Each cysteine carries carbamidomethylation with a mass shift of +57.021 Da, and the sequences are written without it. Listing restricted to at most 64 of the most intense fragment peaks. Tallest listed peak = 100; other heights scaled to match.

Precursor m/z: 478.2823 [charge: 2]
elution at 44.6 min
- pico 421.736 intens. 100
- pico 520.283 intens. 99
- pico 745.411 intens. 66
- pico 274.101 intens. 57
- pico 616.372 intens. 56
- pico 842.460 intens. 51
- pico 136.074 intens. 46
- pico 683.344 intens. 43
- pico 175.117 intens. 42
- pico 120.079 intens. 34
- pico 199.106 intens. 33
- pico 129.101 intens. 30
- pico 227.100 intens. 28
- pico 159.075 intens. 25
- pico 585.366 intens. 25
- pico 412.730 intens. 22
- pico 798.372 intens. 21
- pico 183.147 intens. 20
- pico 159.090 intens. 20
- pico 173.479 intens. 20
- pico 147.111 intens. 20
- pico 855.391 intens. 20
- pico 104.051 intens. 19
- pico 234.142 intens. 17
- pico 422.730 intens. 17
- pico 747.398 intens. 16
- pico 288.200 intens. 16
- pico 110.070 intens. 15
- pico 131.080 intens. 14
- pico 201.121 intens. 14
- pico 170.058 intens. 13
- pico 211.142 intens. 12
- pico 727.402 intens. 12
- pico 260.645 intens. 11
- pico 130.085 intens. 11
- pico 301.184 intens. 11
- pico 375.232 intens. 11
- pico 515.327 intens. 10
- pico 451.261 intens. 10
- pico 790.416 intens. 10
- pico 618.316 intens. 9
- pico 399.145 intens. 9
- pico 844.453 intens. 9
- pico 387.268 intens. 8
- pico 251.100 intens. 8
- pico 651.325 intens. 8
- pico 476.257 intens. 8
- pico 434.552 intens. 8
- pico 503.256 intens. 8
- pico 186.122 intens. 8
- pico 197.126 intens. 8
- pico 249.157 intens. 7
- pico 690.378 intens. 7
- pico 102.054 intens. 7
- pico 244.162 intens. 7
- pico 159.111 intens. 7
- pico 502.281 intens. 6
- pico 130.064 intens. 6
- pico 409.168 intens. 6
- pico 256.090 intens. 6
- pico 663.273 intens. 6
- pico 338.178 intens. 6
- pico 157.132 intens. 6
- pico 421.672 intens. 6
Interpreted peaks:
| m/z | ion |
|---|---|
| 175.117 | y1 |
| 387.268 | y3 |
| 515.327 | y4 |
| 616.372 | y5 |
| 745.411 | y6 |
| 842.460 | y7 |
| 421.736 | y7++ |
| 211.142 | b2 |
| 727.402 | y6-H2O |
| 412.730 | y7-H2O++ |
| 183.147 | a2 |
| 102.054 | imm E |
Interpretation: LPETQLVR (99%)
Elemental formula: C42H74N12O13
Error: +0.2 ppm
Share of listed intensity explained: 32%
Cleavages seen: 6 of 7
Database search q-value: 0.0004
Protein: Secretogranin-2 (H4Q32_004485, A0ABQ8MYG3)
Protein positions: 370-377
Precursor neutral mass: 954.550 Da
Likely interfering peptide: TGDYPTFR, 2+, precursor 478.73. Ions: b2 159.075, b3 274.101, y4 520.283, y5 683.344, y6 798.372, y7 855.391

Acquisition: The sample material stems from Labeo rohita. Conditions of this sample: material: intestine tissue; treatment: vehicle (PBS injection); time: 48 hours post infection. The enzyme used for digestion was trypsin. For these measurements the instrument was Orbitrap Fusion and fragmentation was done by HCD.